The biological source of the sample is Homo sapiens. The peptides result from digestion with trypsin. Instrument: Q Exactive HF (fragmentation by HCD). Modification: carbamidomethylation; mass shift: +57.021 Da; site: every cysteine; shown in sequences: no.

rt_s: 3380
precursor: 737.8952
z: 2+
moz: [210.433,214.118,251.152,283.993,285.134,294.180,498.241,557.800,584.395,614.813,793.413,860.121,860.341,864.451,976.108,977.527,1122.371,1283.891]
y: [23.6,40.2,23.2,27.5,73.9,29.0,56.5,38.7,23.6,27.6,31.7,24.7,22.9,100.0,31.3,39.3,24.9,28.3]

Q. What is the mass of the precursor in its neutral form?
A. (m/z − 1.00728) × 2 = 1473.776 Da.

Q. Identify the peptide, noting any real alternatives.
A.
1. NVFHIASQK[Acetyl]NFK - 95%

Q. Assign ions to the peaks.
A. 214.12 = b2, 285.13 = internal FH, 294.18 = y2, 498.24 = b4, 557.80 = y9++, 793.41 = y6, 864.45 = y7, 977.53 = y8

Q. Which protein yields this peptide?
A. Ribosomal biogenesis factor (RBIS, Q8N0T1), residues 13 to 24.

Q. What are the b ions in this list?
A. b2 and b4.